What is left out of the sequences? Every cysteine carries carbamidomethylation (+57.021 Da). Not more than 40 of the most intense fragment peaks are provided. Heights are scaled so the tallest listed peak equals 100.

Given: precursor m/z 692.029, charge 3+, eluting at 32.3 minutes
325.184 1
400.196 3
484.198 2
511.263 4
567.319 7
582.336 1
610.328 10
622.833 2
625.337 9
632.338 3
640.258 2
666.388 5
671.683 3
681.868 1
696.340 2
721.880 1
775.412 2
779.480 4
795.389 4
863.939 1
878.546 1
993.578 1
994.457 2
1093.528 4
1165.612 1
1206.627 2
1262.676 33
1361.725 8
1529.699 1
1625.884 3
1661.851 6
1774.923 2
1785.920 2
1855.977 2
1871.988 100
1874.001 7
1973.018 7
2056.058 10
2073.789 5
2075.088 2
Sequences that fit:
  TTPINWVPGDDVIVHPSVK [99%]
Mods: none; Calculated monoisotopic mass: 2073.0895 Da; Matched intensity: 76%; Measured neutral mass: 2073.065 Da; Termini: one end was not made by the enzyme; Stretches of unproven order: N5-W6, G9-D10, H15-K19
Matched peaks:
325.184 1 y6-NH3^2
400.196 3 internal NWV
484.198 2 internal PGDDV
511.263 4 internal PINW
567.319 7 y5
582.336 1 unknown
610.328 10 internal PINWV
622.833 2 y12-H2O^2
625.337 9 unknown
632.338 3 unknown
640.258 2 unknown
666.388 5 y6
671.683 3 unknown
681.868 1 unknown
696.340 2 b6-NH3
721.880 1 unknown
775.412 2 unknown
779.480 4 y7
795.389 4 b7-NH3
863.939 1 unknown
878.546 1 y8
993.578 1 y9
994.457 2 unknown
1093.528 4 unknown
1165.612 1 y11
1206.627 2 unknown
1262.676 33 y12
1361.725 8 y13
1529.699 1 unknown
1625.884 3 unknown
1661.851 6 y15
1774.923 2 y16
1785.920 2 unknown
1855.977 2 unknown
1871.988 100 y17
1874.001 7 unknown
1973.018 7 y18
2056.058 10 unknown
2073.789 5 unknown
2075.088 2 unknown

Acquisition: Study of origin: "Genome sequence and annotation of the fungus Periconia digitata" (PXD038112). This one is from Periconia digitata. Experimental condition: strain: Y3 (CNCM I-4278); material: mycelium. enzyme=trypsin. The mass spectrometer was timsTOF Pro.